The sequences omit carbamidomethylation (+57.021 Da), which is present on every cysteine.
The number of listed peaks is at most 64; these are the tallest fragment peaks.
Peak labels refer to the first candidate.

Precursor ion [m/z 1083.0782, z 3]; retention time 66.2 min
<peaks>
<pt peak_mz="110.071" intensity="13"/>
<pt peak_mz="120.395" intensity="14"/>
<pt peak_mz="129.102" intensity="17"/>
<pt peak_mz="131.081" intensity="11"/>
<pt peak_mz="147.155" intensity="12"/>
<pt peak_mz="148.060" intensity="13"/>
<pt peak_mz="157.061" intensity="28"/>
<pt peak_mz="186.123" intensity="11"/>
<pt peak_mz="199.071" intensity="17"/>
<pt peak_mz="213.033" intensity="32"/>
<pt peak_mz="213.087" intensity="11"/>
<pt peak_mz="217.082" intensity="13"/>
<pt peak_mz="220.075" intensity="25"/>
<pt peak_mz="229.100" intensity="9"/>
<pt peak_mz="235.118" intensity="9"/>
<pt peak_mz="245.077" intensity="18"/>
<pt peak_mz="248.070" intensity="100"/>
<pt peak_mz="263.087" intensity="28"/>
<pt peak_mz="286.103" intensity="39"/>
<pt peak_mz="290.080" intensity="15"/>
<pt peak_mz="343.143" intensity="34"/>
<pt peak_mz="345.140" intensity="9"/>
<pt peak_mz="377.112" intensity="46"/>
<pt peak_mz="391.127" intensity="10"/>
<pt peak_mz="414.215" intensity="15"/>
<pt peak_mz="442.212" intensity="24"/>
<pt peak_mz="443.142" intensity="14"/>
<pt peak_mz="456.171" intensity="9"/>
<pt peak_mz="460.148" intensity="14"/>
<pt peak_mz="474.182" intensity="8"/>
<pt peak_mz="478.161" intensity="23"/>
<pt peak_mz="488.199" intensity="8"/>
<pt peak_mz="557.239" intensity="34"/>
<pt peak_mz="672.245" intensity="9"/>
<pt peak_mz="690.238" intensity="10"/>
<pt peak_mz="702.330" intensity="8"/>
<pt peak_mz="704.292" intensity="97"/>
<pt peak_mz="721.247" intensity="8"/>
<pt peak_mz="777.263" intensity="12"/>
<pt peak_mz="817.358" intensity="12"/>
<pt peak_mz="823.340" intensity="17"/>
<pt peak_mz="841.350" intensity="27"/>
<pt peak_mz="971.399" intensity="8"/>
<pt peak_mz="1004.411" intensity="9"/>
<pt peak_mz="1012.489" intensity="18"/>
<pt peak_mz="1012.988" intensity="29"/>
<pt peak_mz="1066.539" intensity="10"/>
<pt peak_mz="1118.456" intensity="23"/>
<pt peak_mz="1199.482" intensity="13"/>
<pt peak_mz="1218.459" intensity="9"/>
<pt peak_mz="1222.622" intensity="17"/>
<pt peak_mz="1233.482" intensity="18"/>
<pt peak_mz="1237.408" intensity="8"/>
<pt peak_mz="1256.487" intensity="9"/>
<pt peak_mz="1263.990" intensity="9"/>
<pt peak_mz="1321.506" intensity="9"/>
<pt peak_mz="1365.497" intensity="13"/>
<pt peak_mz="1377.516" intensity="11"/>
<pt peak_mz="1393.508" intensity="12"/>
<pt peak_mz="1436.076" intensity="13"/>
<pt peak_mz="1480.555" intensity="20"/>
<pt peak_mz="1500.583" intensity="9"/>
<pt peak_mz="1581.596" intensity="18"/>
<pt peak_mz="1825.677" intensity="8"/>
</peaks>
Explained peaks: 110.071 -> immonium H, 148.060 -> y1, 199.071 -> internal ES-H2O, 217.082 -> internal ES, 220.075 -> a2, 229.100 -> internal PM, 235.118 -> internal HP, 245.077 -> y2-H2O, 248.070 -> b2, 263.087 -> y2, 290.080 -> internal CE, 343.143 -> internal PMN, 345.140 -> internal TQD, 377.112 -> b3, 391.127 -> internal CET, 442.212 -> internal PMNV, 460.148 -> b4-H2O, 474.182 -> internal ETQD, 478.161 -> b4, 488.199 -> internal KDDE, 557.239 -> internal PMNVD, 704.292 -> y6, 721.247 -> b6, 823.340 -> y7-H2O, 841.350 -> y7, 1004.411 -> y8, 1118.456 -> y9, 1199.482 -> y20 2+, 1233.482 -> y10, 1263.990 -> y21 2+, 1321.506 -> y22 2+, 1377.516 -> b23-H2O 2+, 1393.508 -> y11, 1436.076 -> y24 2+, 1480.555 -> y12, 1500.583 -> y25 2+, 1581.596 -> y13, 1825.677 -> y15
Peptide call: SCETQDESEIKDDETSCDNYHPMNVDE
Estimated confidence: high, 99%
Mods: only the fixed ones; Elemental formula: C127H191N35O59S3; Bonds covered: 17 of 26; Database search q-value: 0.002; Source protein: Structural maintenance of chromosomes protein (SMC4, A7A0Z0); Observed mass: 3246.213 Da; Specificity: one end was not made by the enzyme

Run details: Taxonomy: Saccharomyces cerevisiae. Recorded for this sample: material: recombinant full-length Sgo1 with condensin holo-complex; treatment: BS3 crosslinking; extract: gel band, GluC then trypsin digest. Digestion protease: trypsin. The peptides were measured on Orbitrap Fusion Lumos.